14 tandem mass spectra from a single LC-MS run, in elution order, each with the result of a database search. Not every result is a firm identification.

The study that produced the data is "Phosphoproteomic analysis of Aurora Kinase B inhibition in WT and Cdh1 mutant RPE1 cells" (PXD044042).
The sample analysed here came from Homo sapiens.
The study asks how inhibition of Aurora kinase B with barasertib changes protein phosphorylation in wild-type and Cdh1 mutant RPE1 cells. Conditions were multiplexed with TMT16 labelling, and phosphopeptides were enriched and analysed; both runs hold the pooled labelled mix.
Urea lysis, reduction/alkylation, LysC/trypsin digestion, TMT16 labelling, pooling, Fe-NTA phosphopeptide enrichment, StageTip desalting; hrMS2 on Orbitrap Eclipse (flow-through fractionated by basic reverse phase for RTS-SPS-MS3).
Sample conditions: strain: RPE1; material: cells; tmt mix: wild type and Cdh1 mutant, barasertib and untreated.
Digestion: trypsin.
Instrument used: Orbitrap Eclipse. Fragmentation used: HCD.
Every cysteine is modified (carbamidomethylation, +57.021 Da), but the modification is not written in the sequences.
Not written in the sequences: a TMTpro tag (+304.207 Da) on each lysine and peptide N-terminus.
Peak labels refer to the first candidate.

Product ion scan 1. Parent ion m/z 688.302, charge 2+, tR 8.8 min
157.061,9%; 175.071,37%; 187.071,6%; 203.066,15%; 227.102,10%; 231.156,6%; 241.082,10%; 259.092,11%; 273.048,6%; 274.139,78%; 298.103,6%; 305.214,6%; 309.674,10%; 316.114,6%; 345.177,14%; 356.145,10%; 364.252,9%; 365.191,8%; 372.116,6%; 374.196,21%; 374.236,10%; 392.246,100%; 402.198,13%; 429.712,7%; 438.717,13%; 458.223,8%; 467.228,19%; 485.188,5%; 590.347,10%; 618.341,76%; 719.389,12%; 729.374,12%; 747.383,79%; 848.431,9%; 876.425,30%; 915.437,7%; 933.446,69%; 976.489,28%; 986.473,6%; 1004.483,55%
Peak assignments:
273.048  y2+
372.116  y3+
392.246  b1+
618.341  b3+
747.383  b4+
876.425  b5+
933.446  b6+
1004.483  b7+
175.071  y2-H3PO4+
274.139  y3-H3PO4+
345.177  y4-H3PO4+
402.198  y5-H3PO4+
729.374  b4-H2O+
915.437  b6-H2O+
986.473  b7-H2O+
364.252  a1+
590.347  a3+
719.389  a4+
848.431  a5+
976.489  a7+
187.071  int. EG
227.102  int. PE
241.082  int. EE-H2O
259.092  int. EE
298.103  int. EEG-H2O
316.114  int. EEG
356.145  int. PEE
485.188  int. PEEE
305.214  tag ion
Proposed sequence: SPEEEGAVS(ph)S
Match confidence: 65%
Competing matches: SPEEEGAVSS(ph) (30%)
The doubt is over which residue is modified.

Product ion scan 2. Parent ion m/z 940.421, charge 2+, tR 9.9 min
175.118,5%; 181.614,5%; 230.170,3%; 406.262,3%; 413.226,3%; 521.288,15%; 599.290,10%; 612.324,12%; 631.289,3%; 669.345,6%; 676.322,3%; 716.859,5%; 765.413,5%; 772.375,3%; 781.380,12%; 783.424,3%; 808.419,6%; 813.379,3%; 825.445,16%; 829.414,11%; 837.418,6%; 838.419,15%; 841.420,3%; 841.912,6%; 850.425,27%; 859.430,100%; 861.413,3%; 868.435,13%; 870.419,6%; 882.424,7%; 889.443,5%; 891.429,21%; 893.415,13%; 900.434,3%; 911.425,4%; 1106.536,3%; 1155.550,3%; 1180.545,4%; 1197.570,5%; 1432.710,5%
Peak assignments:
175.118  y1+
676.322  y5+
889.443  y7+
406.262  b1+
521.288  b2+
612.324  y5-CH4SO+
825.445  y7-CH4SO+
631.289  y11-H3PO4++
893.415  b6-H3PO4+
1106.536  b8-H3PO4+
891.429  precursor-H3PO4++
Proposed sequence: TDSTS(ph)DGRPAWM(ox)R
Match confidence: 35%
Competing matches: TDS(ph)TSDGRPAWM(ox)R (30%); TDST(ph)SDGRPAWM(ox)R (20%)
The doubt is over which residue is modified.

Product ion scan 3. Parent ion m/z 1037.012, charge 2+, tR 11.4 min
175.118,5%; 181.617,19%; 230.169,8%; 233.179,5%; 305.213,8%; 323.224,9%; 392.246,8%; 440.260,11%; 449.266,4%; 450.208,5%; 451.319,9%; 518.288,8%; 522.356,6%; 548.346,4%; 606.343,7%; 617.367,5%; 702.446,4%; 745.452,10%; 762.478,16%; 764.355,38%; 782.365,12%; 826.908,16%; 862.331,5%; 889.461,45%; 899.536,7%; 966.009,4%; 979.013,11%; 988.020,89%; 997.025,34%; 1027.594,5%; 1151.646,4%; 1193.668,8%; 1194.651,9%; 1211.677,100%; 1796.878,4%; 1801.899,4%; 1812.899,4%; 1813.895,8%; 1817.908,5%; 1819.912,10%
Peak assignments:
451.319  y1+
522.356  y2+
392.246  b1+
548.346  b2+
617.367  b3-H3PO4+
988.020  precursor-H3PO4++
305.213  tag ion
Proposed sequence: SRS(ph)ESETSTMAAK
Match confidence: 55%
Competing matches: SRSES(ph)ETSTMAAK (15%); SRSESETS(ph)TMAAK (10%); SRSESET(ph)STMAAK (5%)
The doubt is over which residue is modified.

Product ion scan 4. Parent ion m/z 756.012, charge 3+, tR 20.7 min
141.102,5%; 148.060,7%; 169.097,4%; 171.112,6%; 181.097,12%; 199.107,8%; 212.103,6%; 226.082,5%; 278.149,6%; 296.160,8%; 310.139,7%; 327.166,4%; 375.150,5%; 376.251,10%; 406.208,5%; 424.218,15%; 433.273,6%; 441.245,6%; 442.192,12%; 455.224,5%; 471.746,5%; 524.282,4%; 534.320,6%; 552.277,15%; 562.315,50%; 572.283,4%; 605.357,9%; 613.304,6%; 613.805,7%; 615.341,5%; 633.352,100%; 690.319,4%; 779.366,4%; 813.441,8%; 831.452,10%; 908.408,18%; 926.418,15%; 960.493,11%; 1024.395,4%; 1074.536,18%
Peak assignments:
148.060  y1+
1024.395  y9+
376.251  b1+
433.273  b2+
562.315  b3+
633.352  b4+
831.452  b6+
960.493  b7+
1074.536  b8+
375.150  y4-H3PO4+
926.418  y9-H3PO4+
615.341  b4-H2O+
813.441  b6-H2O+
534.320  a3+
605.357  a4+
141.102  int. AP-CO
169.097  int. AP
171.112  int. PT-CO
181.097  int. PT-H2O
199.107  int. PT
212.103  int. NP
278.149  int. PPT-H2O
296.160  int. PPT
327.166  int. PTQ
424.218  int. PPTQ
442.192  int. PTEN
455.224  int. PTQQ
552.277  int. PPTQQ
Proposed sequence: AGEAPTENPAPPTQQS(ph)SAE
Match confidence: 45%
Competing matches: AGEAPTENPAPPTQQSS(ph)AE (40%); AGEAPTENPAPPT(ph)QQSSAE (10%)
The doubt is over which residue is modified.

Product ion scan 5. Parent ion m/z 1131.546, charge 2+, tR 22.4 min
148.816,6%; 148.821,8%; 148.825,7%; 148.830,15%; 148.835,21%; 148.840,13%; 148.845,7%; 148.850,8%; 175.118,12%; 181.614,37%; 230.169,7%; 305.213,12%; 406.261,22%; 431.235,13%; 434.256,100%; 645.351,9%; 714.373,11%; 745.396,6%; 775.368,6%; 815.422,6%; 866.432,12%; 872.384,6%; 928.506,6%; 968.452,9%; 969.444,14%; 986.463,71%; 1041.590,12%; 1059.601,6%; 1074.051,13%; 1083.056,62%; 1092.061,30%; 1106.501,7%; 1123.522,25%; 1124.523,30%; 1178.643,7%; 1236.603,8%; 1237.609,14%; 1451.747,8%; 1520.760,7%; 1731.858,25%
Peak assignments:
175.118  y1+
431.235  y4+
775.368  y8+
986.463  y10+
1123.522  y11+
1236.603  y12+
434.256  b1+
645.351  b3+
872.384  y9-NH3+
968.452  y10-H2O+
969.444  y10-NH3+
1106.501  y11-NH3+
714.373  b4-H3PO4+
815.422  b5-H3PO4+
928.506  b6-H3PO4+
1041.590  b7-H3PO4+
1178.643  b8-H3PO4+
406.261  a1+
305.213  tag ion
1124.523  y11+ iso1
Proposed sequence: EPNS(ph)TILHPNGGTEQGAR
Match confidence: 70%
Competing matches: EPNST(ph)ILHPNGGTEQGAR (30%)
The doubt is over which residue is modified.

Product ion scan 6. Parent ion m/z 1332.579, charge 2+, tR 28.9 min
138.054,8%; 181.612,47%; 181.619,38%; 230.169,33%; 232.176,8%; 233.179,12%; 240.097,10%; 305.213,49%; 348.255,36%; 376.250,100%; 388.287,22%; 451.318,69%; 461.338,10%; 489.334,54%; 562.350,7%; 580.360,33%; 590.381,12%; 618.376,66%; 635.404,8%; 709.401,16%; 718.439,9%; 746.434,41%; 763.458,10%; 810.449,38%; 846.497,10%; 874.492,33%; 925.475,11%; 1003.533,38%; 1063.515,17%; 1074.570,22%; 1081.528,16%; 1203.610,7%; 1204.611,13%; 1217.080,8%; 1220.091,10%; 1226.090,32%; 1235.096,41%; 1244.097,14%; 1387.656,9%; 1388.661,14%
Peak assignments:
451.318  y1+
580.360  y2+
709.401  y3+
810.449  y4+
925.475  y5+
376.250  b1+
489.334  b2+
618.376  b3+
746.434  b4+
874.492  b5+
1003.533  b6+
1074.570  b7+
1203.610  b8+
562.350  y2-H2O+
1081.528  y7-H3PO4+
1387.656  b10-H3PO4+
348.255  a1+
461.338  a2+
590.381  a3+
718.439  a4+
846.497  a5+
305.213  tag ion
1388.661  b10-H3PO4+ iso1
Proposed sequence: ALEQQEAES(ph)DSS(ph)DTEEK
Match confidence: 60%
Competing matches: ALEQQEAES(ph)DS(ph)SDTEEK (40%)
The doubt is over which residue is modified.

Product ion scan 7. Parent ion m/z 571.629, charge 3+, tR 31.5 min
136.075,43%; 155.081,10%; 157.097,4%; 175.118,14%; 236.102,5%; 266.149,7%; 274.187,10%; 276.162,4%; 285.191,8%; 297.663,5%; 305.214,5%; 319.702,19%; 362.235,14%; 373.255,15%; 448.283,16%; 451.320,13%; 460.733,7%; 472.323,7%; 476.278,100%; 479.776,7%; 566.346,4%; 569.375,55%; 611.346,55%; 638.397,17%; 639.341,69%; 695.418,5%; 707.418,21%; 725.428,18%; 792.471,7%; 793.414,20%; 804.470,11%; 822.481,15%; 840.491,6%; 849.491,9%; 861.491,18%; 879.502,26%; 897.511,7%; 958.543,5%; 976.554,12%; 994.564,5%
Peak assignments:
175.118  y1+
274.187  y2+
373.255  y3+
472.323  y4+
569.375  y5+
285.191  y5++
460.733  y8++
362.235  b1+
476.278  b2+
639.341  b3+
793.414  b5+
638.397  y6-H3PO4+
319.702  y6-H3PO4++
725.428  y7-H3PO4+
822.481  y8-H3PO4+
879.502  y9-H3PO4+
976.554  y10-H3PO4+
448.283  a2+
611.346  a3+
155.081  int. PG
136.075  immonium Y
305.214  tag ion
Proposed sequence: GNYPGPSS(ph)PVVVR
Match confidence: 98%
Modifications: phosphorylation on S8
Formula: C67[13C]7H119N18[15N]2O24P
Theoretical neutral mass: 1711.8619 Da
Intensity explained: 80%
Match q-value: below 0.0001

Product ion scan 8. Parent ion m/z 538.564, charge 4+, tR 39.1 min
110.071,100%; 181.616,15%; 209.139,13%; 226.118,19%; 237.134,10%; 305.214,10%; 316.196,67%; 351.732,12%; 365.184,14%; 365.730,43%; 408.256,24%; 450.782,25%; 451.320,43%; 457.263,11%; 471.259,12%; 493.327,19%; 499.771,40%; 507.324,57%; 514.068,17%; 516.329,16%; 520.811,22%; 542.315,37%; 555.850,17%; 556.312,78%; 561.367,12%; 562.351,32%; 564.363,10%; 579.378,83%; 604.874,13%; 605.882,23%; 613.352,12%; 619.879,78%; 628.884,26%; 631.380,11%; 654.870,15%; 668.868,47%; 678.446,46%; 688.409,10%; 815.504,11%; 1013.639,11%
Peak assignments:
451.320  y1+
579.378  y2+
678.446  y3+
815.504  y4+
408.256  y4++
520.811  y6++
365.184  b3++
471.259  b5++
499.771  b6++
556.312  b7++
668.868  b9++
561.367  y2-H2O+
562.351  y2-NH3+
631.380  b3-H3PO4+
316.196  b3-H3PO4++
365.730  b4-H3PO4++
450.782  b6-H3PO4++
1013.639  b7-H3PO4+
507.324  b7-H3PO4++
555.850  b8-H3PO4++
619.879  b9-H3PO4++
688.409  b10-H3PO4++
514.068  precursor-H3PO4++++
209.139  int. HV-CO
226.118  int. PQ
237.134  int. HV
110.071  immonium H
305.214  tag ion
Proposed sequence: RST(ph)VLGLPQHVQK
Match confidence: 70%
Competing matches: RS(ph)TVLGLPQHVQK (30%)
The doubt is over which residue is modified.

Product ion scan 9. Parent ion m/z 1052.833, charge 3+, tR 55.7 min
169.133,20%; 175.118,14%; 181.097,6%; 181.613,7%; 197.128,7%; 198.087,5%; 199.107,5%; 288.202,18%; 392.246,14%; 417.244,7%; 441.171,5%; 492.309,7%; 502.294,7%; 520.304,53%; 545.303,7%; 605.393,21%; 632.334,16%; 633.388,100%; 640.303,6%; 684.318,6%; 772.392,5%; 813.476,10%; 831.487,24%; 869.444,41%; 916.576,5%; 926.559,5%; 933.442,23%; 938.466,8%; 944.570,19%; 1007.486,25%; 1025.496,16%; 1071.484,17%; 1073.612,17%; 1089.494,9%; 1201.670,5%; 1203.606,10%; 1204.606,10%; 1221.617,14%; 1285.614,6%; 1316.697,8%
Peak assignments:
175.118  y1+
288.202  y2+
417.244  y3+
545.303  y4+
632.334  y5+
933.442  y8+
392.246  b1+
520.304  b2+
633.388  b3+
831.487  b5+
944.570  b6+
1073.612  b7+
1201.670  b8+
1316.697  b9+
772.392  y7-CH4SO+
869.444  y8-CH4SO+
1089.494  y10-H3PO4+
1285.614  y12-H3PO4+
502.294  b2-H2O+
813.476  b5-H2O+
926.559  b6-H2O+
492.309  a2+
605.393  a3+
916.576  a6+
169.133  int. PV-CO
181.097  int. PT-H2O
197.128  int. PV
199.107  int. PT
684.318  int. PTLEQD
Proposed sequence: SQLPTLEQDGGTQNPVSS(ph)PGM(ox)SQELR
Match confidence: 80%
Competing matches: SQLPTLEQDGGTQNPVS(ph)SPGM(ox)SQELR (15%)
The doubt is over which residue is modified.

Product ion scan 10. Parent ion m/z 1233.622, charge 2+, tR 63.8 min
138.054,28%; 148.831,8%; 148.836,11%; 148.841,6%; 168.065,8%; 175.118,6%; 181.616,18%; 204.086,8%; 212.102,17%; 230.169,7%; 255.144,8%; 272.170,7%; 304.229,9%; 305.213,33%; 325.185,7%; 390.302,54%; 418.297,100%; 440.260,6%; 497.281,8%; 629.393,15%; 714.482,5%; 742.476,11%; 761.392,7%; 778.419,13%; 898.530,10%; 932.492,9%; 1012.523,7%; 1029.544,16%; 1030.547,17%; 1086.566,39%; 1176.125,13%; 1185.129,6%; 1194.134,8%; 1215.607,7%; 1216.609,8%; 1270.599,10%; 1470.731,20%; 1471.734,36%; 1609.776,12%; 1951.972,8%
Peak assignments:
175.118  y1+
272.170  y2+
440.260  y4+
497.281  y5+
778.419  y8+
932.492  y10+
1029.544  y11+
1086.566  y12+
1215.607  y13+
1470.731  y16+
418.297  b1+
629.393  b3+
742.476  b4+
255.144  y2-NH3+
761.392  y8-NH3+
1012.523  y11-NH3+
898.530  b6-H3PO4+
390.302  a1+
714.482  a4+
212.102  int. PN
325.185  int. PNL
305.213  tag ion
1030.547  y11+ iso1
1216.609  y13+ iso1
Proposed sequence: LPNLSS(ph)PSAEGPPGPPSGPAPR
Match confidence: 75%
Competing matches: LPNLS(ph)SPSAEGPPGPPSGPAPR (25%)
The doubt is over which residue is modified.

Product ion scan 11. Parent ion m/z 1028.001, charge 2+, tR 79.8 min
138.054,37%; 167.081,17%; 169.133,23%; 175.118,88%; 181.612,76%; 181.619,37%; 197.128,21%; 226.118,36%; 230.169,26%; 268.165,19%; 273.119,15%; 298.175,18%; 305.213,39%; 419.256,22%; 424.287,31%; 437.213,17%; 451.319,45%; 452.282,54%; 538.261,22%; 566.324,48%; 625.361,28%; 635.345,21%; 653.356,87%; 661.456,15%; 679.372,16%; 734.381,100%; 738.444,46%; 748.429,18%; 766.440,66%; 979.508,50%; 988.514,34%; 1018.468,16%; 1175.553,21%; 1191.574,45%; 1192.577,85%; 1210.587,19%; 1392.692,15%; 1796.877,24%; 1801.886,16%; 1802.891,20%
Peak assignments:
175.118  y1+
437.213  y3+
538.261  y4+
734.381  y6+
452.282  b1+
566.324  b2+
653.356  b3+
766.440  b4+
273.119  y2-NH3+
1191.574  y10-H3PO4+
635.345  b3-H2O+
748.429  b4-H2O+
424.287  a1+
625.361  a3+
738.444  a4+
169.133  int. PV-CO
197.128  int. PV
226.118  int. PQ
298.175  int. SLP
305.213  tag ion
Proposed sequence: FNSLPQYS(ph)PVTFDR
Match confidence: 99%
Modifications: phosphorylation on S8
Formula: C85[13C]7H137N20[15N]2O29P
Theoretical neutral mass: 2053.9835 Da
Intensity explained: 57%

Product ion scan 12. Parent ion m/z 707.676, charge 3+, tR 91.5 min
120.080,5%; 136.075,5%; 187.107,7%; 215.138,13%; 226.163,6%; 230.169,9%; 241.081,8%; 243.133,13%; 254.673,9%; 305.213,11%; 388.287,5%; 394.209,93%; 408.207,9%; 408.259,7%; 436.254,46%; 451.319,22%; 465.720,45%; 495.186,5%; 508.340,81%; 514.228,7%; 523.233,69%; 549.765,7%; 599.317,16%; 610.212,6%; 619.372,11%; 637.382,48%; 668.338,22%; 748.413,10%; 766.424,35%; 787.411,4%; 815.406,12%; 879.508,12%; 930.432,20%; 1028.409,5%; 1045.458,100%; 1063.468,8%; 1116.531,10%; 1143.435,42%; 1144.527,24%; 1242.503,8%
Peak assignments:
451.319  y1+
226.163  y1++
508.340  y2+
254.673  y2++
637.382  y3+
766.424  y4+
879.508  y5+
436.254  b1+
599.317  b2+
1028.409  b5+
1143.435  b6+
1242.503  b7+
619.372  y3-H2O+
748.413  y4-H2O+
668.338  b3-H3PO4+
815.406  b4-H3PO4+
930.432  b5-H3PO4+
1045.458  b6-H3PO4+
1144.527  b7-H3PO4+
408.259  a1+
215.138  int. LE-CO
243.133  int. LE
120.080  immonium F
136.075  immonium Y
305.213  tag ion
Proposed sequence: MYS(ph)FDDVLEEGK
Match confidence: 99%
Modifications: phosphorylation on S3
Formula: C79[13C]14H144N15[15N]4O32PS
Theoretical neutral mass: 2120.0034 Da
Intensity explained: 67%
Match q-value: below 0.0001

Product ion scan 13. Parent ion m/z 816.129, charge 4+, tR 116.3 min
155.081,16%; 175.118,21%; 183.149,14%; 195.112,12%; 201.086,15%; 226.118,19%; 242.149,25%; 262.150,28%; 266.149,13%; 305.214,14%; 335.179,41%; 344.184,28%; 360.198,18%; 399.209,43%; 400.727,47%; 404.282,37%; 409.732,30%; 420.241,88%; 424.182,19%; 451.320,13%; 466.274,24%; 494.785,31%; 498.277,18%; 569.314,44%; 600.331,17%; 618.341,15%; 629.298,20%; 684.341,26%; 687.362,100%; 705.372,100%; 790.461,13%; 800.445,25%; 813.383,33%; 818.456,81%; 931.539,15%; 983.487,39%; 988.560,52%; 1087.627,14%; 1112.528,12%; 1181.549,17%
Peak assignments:
175.118  y1+
262.150  y2+
399.209  y3+
498.277  y4+
569.314  y5+
684.341  y6+
813.383  y7+
983.487  y9+
1112.528  y10+
420.241  b1+
618.341  b3+
705.372  b4+
818.456  b5+
931.539  b6+
988.560  b7+
1087.627  b8+
1181.549  y11-H3PO4+
600.331  b3-H2O+
687.362  b4-H2O+
800.445  b5-H2O+
790.461  a5+
201.086  int. AE
242.149  int. LQ
305.214  tag ion
Proposed sequence: DPTSLLGVLQAEADS(ph)TS(ph)EGLEDAVHSR
Match confidence: 65%
Competing matches: DPTSLLGVLQAEADST(ph)S(ph)EGLEDAVHSR (30%)
The doubt is over which residue is modified.

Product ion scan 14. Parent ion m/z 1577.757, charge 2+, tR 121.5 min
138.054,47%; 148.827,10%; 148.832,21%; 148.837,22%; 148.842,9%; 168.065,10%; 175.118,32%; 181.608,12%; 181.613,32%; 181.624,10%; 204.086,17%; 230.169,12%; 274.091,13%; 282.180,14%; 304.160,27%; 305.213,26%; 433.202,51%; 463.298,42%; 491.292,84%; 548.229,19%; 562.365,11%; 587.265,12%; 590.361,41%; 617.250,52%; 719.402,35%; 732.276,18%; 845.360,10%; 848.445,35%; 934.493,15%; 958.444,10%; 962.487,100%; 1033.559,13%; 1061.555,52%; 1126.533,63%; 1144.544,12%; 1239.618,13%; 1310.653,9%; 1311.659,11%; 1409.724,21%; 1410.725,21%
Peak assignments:
175.118  y1+
304.160  y2+
433.202  y3+
548.229  y4+
491.292  b1+
590.361  b2+
719.402  b3+
848.445  b4+
962.487  b5+
1061.555  b6+
617.250  y5-H3PO4+
732.276  y6-H3PO4+
845.360  y7-H3PO4+
958.444  y8-H3PO4+
1126.533  y10-H3PO4+
1239.618  y11-H3PO4+
1310.653  y12-H3PO4+
1409.724  y13-H3PO4+
463.298  a1+
562.365  a2+
934.493  a5+
1033.559  a6+
282.180  int. ALP
587.265  int. PSSVTD
305.213  tag ion
1311.659  y12-H3PO4+ iso1
1410.725  y13-H3PO4+ iso1
Proposed sequence: WVEENVPSSVTDVALPALLDS(ph)DEER
Match confidence: 99%
Modifications: phosphorylation on S21
Formula: C128[13C]7H214N31[15N]2O51P
Theoretical neutral mass: 3153.5080 Da
Intensity explained: 79%